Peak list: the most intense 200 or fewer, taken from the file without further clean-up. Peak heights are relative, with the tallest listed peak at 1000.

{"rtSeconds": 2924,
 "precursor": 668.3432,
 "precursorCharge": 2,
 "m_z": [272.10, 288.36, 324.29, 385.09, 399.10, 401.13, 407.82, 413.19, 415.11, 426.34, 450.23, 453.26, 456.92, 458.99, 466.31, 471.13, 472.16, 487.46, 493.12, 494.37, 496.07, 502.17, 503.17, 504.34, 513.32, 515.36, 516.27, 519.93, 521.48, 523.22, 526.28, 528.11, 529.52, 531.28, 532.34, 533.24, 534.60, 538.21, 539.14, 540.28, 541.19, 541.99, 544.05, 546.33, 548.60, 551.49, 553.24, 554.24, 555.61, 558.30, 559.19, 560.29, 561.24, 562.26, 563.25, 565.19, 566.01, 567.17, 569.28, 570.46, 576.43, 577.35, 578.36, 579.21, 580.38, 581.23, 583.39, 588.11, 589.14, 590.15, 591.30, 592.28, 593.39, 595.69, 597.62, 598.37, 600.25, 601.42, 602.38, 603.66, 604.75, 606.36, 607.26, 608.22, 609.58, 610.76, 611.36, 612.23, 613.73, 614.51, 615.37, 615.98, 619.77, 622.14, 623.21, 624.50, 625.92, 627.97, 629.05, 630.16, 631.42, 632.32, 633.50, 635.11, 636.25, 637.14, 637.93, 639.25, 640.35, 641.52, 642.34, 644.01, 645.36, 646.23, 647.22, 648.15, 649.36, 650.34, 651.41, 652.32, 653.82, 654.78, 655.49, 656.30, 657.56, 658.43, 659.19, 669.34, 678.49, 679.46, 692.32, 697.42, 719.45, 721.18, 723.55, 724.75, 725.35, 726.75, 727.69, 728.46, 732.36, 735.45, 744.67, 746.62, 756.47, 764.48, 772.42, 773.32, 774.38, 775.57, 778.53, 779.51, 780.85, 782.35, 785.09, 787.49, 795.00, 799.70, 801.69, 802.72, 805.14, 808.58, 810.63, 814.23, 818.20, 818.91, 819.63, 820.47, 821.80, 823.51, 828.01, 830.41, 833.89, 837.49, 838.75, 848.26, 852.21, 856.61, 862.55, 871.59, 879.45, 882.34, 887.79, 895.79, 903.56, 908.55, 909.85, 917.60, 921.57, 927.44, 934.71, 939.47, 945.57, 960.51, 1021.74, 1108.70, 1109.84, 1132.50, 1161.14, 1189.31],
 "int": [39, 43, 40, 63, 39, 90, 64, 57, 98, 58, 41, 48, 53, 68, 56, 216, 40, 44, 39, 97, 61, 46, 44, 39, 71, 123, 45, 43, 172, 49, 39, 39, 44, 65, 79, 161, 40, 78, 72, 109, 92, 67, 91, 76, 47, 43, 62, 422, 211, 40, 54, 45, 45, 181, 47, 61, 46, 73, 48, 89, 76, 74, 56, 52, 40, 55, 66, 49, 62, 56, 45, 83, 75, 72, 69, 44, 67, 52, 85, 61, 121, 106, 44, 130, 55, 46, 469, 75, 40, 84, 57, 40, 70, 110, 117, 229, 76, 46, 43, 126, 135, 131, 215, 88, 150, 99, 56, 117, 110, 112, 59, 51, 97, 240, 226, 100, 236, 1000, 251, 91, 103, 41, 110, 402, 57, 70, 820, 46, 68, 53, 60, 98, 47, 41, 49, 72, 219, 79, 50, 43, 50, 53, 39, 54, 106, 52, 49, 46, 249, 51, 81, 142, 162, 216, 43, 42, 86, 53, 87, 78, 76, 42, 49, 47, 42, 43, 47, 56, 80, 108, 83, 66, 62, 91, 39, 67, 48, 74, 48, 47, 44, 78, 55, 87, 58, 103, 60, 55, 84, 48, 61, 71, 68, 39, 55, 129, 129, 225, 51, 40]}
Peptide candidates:
1) [Formyl]-ILC[Carbamidomethyl]FYGPPGVGK, probability 85%
Modified residues: formylation on the N-terminus and carbamidomethylation on C3
Monoisotopic mass: 1334.6693 Da
Precursor error: +1.9 ppm
Matched intensity: 18%
Bonds covered: 6 of 11
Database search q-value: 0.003
Source protein: Lon protease homolog, mitochondrial (LONP1, P36776)
Protein positions: 518-529
Protein's organism: Homo sapiens
Fragment annotation:
659.19 p-H2O(2+)
611.36 y7
554.24 y6
774.38 y8
1132.50 b10
725.35 b5
782.35 b6
562.26 b4
415.11 b3
697.42 a5
921.57 y9
612.23 y7 13C
775.57 y8 13C
563.25 b4 13C
879.45 b7

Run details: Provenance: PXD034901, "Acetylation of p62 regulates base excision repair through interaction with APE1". The sample derives from Homo sapiens. The digest was prepared with trypsin. Tandem mass spectra were obtained on LTQ Orbitrap Elite by means of CID fragmentation. Low-resolution MS/MS; allow 0.5 m/z on fragment masses.